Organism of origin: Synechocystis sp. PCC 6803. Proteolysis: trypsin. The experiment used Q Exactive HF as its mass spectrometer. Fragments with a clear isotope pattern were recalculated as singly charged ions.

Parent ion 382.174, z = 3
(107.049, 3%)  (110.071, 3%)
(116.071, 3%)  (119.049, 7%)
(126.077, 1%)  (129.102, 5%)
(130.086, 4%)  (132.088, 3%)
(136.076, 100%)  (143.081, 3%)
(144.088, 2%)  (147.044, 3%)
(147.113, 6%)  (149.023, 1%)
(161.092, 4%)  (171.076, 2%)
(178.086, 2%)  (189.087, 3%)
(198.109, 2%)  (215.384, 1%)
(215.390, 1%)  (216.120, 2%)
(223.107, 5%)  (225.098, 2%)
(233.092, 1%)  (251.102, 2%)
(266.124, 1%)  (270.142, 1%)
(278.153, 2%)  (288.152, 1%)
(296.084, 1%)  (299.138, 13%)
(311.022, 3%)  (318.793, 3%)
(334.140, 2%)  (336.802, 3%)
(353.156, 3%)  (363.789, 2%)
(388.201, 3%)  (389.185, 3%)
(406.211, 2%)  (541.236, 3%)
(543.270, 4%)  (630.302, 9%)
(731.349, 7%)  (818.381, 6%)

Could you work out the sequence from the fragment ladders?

The 3+ precursor ion, m/z 382.174, has neutral mass 1143.500 Da.

Series: y; read from: C-terminus; start: water plus a proton (19.018):
y1 147.113: +128.095 = K
y2 278.153: +131.040 = M
y3 406.211: +128.058 = Q
y4 543.270: +137.059 = H
y5 630.302: +87.032 = S
y6 731.349: +101.047 = T
y7 818.381: +87.032 = S
From the end of the y ladder to the whole peptide (MH+): 326.13 = maybe Y + Y

Partial sequence: [326.13 Da]STSHQMK.

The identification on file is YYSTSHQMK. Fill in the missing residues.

- YY: calculated 326.127, observed 326.13
The whole peptide comes to 1143.502 Da, against 1143.500 measured.

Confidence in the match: secure
Assigned peaks: 147.113 [y(1)]; 278.153 [y(2)]; 406.211 [y(3)]; 543.270 [y(4)]; 630.302 [y(5)]; 731.349 [y(6)]; 818.381 [y(7)]; 129.102 [y(1)-18]; 130.086 [y(1)-17]; 388.201 [y(3)-18]; 389.185 [y(3)-17]; 299.138 [a(2)]; 161.092 [ST-28 internal]; 171.076 [ST-18 internal]; 189.087 [ST internal]; 223.107 [YS-28 internal]; 225.098 [SH internal]; 233.092 [YS-18 internal]; 251.102 [YS internal]; 266.124 [HQ internal]; 353.156 [SHQ internal]; 110.071 [Imm-H]; 136.076 [Imm-Y]